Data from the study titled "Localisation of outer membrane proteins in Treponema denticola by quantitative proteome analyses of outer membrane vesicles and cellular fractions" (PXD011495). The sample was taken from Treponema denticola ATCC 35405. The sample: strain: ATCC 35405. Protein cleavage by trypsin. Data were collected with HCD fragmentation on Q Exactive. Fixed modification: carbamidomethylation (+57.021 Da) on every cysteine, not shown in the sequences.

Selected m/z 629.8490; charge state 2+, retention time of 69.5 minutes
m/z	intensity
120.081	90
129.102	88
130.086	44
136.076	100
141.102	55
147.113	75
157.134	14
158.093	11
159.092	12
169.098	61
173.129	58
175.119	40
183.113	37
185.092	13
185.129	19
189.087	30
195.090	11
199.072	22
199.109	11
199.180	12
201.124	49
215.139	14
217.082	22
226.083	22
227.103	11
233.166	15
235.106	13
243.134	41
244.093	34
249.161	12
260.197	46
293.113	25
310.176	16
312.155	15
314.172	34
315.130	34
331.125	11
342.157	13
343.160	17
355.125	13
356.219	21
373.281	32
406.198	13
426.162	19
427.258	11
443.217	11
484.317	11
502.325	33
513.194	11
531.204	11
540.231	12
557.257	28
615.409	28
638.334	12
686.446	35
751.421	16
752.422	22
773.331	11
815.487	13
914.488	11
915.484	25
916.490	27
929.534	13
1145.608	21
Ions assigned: 147.11 (y1), 260.20 (y2), 373.28 (y3), 502.33 (y4), 615.41 (y5), 686.45 (y6), 815.49 (y7), 929.53 (y8), 1145.61 (y10), 201.12 (b2), 129.10 (y1-H2O), 130.09 (y1-NH3), 484.32 (y4-H2O), 183.11 (b2-H2O), 312.16 (b3-H2O), 173.13 (a2), 314.17 (internal-EAL), 315.13 (internal-NEA), 331.13 (internal-SEN), 356.22 (internal-LEI), 427.26 (internal-ALEI), 443.22 (internal-EALE)
Assignment: ISENEALEILK
Probability correct: 99%
PTMs: none; Molecular formula: C55H95N13O20; Matched intensity: 42%; Bonds covered: 10 of 10; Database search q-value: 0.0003; Protein match: Membrane protein, putative (TDE_0712, Q73PT4); Taxon: Treponema denticola; Measured neutral mass: 1257.683 Da